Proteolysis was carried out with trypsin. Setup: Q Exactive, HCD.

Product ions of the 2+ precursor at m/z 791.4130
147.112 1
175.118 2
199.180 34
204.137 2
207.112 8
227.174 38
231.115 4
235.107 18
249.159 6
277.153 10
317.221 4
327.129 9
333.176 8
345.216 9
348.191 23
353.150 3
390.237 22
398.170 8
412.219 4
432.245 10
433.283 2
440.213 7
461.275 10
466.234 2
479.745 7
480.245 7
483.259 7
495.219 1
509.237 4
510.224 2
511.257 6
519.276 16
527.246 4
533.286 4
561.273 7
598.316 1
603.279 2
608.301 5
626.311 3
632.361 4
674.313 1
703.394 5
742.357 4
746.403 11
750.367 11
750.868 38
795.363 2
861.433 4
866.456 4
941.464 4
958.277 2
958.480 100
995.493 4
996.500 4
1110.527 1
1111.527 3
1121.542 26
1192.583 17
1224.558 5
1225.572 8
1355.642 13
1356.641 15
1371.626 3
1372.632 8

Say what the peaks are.
* 147.11 = y1
* 199.18 = a2
* 207.11 = YA-CO internal
* 227.17 = b2
* 235.11 = YA internal
* 249.16 = LY-CO internal
* 277.15 = LY internal
* 327.13 = PDN internal
* 333.18 = y3
* 348.19 = LYA internal
* 390.24 = b3
* 398.17 = YAY internal
* 432.25 = y4
* 433.28 = a4
* 440.21 = PDNL internal
* 461.28 = b4
* 479.75 = y9++
* 480.25 = y9++ isotope
* 495.22 = YAYP internal
* 511.26 = LYAY internal
* 519.28 = y5
* 527.25 = PDNLS internal
* 561.27 = y10++
* 626.31 = PDNLSV internal
* 632.36 = y6
* 746.40 = y7
* 861.43 = y8
* 941.46 = y9-NH3
* 958.48 = y9
* 1121.54 = y10
* 1192.58 = y11
* 1355.64 = y12
* 1356.64 = y12 isotope

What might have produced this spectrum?
ILYAYPDNLSVGEK
Posterior probability: 99%
Alternative assignments: nothing close

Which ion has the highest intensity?
Peak m/z 958.480 -> y9: the last 9 residues (PDNLSVGEK), charge 1+.

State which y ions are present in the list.
y1, y3, y4, y5, y6, y7, y8, y9, y10, y11 and y12.

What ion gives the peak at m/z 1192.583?
The identity of the m/z 1192.583 peak is y11: the last 11 residues (AYPDNLSVGEK), charge 1+.

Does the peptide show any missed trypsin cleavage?
None present.